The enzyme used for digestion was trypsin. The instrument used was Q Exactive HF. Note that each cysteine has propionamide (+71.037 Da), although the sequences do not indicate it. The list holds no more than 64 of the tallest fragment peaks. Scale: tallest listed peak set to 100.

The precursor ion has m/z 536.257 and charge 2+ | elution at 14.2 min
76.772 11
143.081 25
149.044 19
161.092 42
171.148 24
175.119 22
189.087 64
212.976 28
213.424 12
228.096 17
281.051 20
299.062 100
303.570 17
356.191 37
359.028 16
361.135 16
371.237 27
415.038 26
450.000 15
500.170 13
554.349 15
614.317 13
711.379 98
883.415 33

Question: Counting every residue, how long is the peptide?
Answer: 10 residues in total.

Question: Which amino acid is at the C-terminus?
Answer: R, that is, arginine.

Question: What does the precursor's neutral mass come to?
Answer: 1070.499 Da, the result of (m/z minus 1.00728) times 2.

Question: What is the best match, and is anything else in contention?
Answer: {"STGDPNEPVR": "99%"}

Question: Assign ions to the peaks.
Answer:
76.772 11 n/a
143.081 25 n/a
149.044 19 n/a
161.092 42 a2
171.148 24 n/a
175.119 22 y1
189.087 64 b2
212.976 28 n/a
213.424 12 n/a
228.096 17 b3-H2O
281.051 20 n/a
299.062 100 n/a
303.570 17 n/a
356.191 37 y6++
359.028 16 n/a
361.135 16 b4
371.237 27 y3
415.038 26 n/a
450.000 15 n/a
500.170 13 n/a
554.349 15 n/a
614.317 13 y5
711.379 98 y6
883.415 33 y8

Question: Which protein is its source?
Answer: Inosine triphosphate pyrophosphatase (ITPA, Q2KIC5), residues 121 to 130.

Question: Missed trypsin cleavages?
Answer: None were missed.